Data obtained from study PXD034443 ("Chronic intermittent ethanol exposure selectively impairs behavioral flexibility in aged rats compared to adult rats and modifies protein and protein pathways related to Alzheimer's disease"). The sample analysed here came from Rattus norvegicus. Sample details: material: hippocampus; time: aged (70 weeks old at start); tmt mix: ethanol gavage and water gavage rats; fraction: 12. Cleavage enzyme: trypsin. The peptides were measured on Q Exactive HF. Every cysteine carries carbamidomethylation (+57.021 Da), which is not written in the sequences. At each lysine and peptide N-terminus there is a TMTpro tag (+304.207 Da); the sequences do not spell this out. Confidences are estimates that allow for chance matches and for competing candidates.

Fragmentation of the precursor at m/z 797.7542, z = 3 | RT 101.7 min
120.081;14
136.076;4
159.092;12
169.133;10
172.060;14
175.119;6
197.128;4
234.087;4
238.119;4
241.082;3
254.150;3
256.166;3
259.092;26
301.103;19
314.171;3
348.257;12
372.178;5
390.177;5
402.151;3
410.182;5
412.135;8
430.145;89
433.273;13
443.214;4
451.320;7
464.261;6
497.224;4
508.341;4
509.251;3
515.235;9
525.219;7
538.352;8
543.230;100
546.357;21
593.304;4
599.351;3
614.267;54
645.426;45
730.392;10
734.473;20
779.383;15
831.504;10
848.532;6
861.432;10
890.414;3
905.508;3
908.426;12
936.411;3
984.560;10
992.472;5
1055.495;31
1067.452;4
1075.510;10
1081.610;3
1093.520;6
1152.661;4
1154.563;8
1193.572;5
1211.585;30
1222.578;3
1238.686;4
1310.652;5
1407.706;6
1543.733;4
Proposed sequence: unidentified